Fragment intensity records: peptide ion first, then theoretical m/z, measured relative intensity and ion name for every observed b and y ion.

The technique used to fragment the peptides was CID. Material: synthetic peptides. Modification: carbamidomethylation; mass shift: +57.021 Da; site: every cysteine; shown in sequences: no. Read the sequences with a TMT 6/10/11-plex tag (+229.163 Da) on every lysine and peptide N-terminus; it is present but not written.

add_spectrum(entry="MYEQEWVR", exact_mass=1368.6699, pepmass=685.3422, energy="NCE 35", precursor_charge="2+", mz=np.array([274.187,361.211,460.267,524.274,589.309,653.317,717.368,781.375,846.410,910.418,1009.474,1096.497,1195.566]), intensity=np.array([20,180,540,150,50,470,400,170,130,1000,410,350,330]), assignment=["y_2","b_1","y_3","b_2","y_4","b_3","y_5","b_4","y_6","b_5","y_7","b_6","b_7"])

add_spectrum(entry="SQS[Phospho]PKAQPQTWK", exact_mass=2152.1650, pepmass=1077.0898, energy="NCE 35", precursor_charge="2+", mz=np.array([317.202,376.276,445.261,562.355,612.259,663.403,722.937,745.892,771.464,791.461,796.416,854.963,888.514,889.456,918.992,1016.573,1066.570,1087.610,1137.607,1265.666,1490.777,1541.920,1708.919,1777.904]), intensity=np.array([20,140,70,90,20,90,10,10,340,30,20,40,960,440,30,190,30,100,150,380,30,1000,10,30]), assignment=["b_1","y_1","b_2","y_2","b_3","y_3","y_8^2","b_9^2","y_9^2","y_4","b_10^2","y_10^2","y_5","b_11^2","y_11^2","y_6","b_5","y_7","b_6","b_7","b_9","y_9","y_10","b_11"])

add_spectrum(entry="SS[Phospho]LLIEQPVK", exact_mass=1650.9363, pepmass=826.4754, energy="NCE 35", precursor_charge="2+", mz=np.array([317.202,376.276,415.253,471.795,475.344,484.201,572.397,584.879,597.285,668.378,700.456,710.369,829.498,942.582,952.495,1055.666,1080.554,1168.750,1177.607,1276.675,1335.749]), intensity=np.array([70,370,10,50,40,80,1000,40,70,10,370,500,60,540,370,400,440,370,20,160,20]), assignment=["b_1","y_1","y_5^2","y_6^2","y_2","b_2","y_3","y_8^2","b_3","y_9^2","y_4","b_4","y_5","y_6","b_6","y_7","b_7","y_8","b_8","b_9","y_9"])

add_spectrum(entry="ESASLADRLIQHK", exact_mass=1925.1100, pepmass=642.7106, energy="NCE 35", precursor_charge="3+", mz=np.array([257.171,359.213,376.276,434.284,446.245,512.335,513.335,517.282,530.285,569.848,586.827,604.314,605.367,661.909,705.425,707.399,717.398,740.943,754.477,775.928,784.460,788.435,867.561,903.462,1023.662,1413.790]), intensity=np.array([29,400,743,57,86,1000,428,86,314,400,714,229,114,171,143,200,171,171,143,371,971,143,229,486,29,57]), assignment=["y_2^2","b_1","y_1","y_5^2","b_2","y_6^2","y_2","b_3","b_8^2","y_7^2","b_9^2","b_4","y_8^2","y_9^2","y_10^2","b_11^2","b_5","y_11^2","y_4","b_12^2","y_12^2","b_6","y_5","b_7","y_6","b_11"])

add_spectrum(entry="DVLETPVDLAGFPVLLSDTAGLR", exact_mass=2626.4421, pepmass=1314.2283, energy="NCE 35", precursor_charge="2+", mz=np.array([416.262,444.266,517.309,557.350,632.336,673.377,686.392,719.368,765.438,787.440,832.452,872.486,884.493,921.012,945.536,971.536,983.561,1036.057,1044.605,1092.599,1098.588,1141.658,1142.133,1211.672,1282.709,1288.726,1339.731,1345.747,1416.785,1486.799,1529.869,1644.896,1682.920,1743.964,1796.004,1841.017,1909.088,1942.064,1996.120]), intensity=np.array([40,130,210,210,30,20,540,80,10,500,70,40,140,10,110,30,140,20,30,40,650,540,230,170,1000,110,110,270,230,280,630,110,60,60,40,570,30,160,10]), assignment=["y_4","b_2","y_5","b_3","y_6","y_13^2","b_4","y_7","y_15^2","b_5","y_8","y_17^2","b_6","y_18^2","y_9","y_19^2","b_7","y_20^2","y_10","y_21^2","b_8","y_11","y_22^2","b_9","b_10","y_12","b_11","y_13","y_14","b_12","y_15","y_16","b_14","y_17","b_15","y_18","b_16","y_19","b_17"])

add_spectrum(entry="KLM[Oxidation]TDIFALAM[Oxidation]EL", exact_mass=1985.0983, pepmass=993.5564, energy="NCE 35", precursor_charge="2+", mz=np.array([408.180,479.217,587.428,588.857,592.301,662.391,663.338,697.910,700.512,754.452,789.970,810.407,847.548,863.488,923.491,928.009,948.595,1063.622,1176.706,1286.601,1323.775,1394.812,1507.896,1578.933]), intensity=np.array([56,56,56,83,83,222,83,833,83,528,972,83,56,639,83,1000,111,194,139,28,194,167,194,139]), assignment=["y_3","y_4","b_1","b_6^2","y_5","b_7^2","y_6","b_8^2","b_2","b_9^2","b_10^2","y_7","b_3","b_11^2","y_8","b_12^2","b_4","b_5","b_6","y_11","b_7","b_8","b_9","b_10"])

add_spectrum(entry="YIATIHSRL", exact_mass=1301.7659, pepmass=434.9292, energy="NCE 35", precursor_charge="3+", mz=np.array([256.651,288.203,313.193,363.716,375.235,393.234,399.235,455.777,464.776,506.318,508.292,512.294,577.355,586.343,625.378,678.402,726.426,791.486]), intensity=np.array([500,20,140,60,490,40,100,80,100,140,20,1000,250,20,130,450,50,190]), assignment=["y_4^2","y_2","y_5^2","y_6^2","y_3","b_1","y_7^2","y_8^2","b_6^2","b_2","b_7^2","y_4","b_3","b_8^2","y_5","b_4","y_6","b_5"])

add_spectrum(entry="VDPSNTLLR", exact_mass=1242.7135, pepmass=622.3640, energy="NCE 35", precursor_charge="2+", mz=np.array([175.119,288.203,400.735,401.287,444.266,458.248,502.335,541.318,616.378,628.350,703.410,742.393,800.462,843.441,956.525,1069.609]), intensity=np.array([34,34,103,69,517,103,69,69,34,69,69,138,1000,276,345,414]), assignment=["y_1","y_2","y_7^2","y_3","b_2","y_8^2","y_4","b_3","y_5","b_4","y_6","b_5","y_7","b_6","b_7","b_8"])

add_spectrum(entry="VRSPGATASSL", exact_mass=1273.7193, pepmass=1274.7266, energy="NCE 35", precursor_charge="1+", mz=np.array([485.340,572.372,669.424,703.362,726.446,790.394,797.483,898.531,946.495,969.568,1056.600,1143.632]), intensity=np.array([550,490,60,370,80,130,100,90,310,200,220,1000]), assignment=["b_2","b_3","b_4","y_8","b_5","y_9","b_6","b_7","y_10","b_8","b_9","b_10"])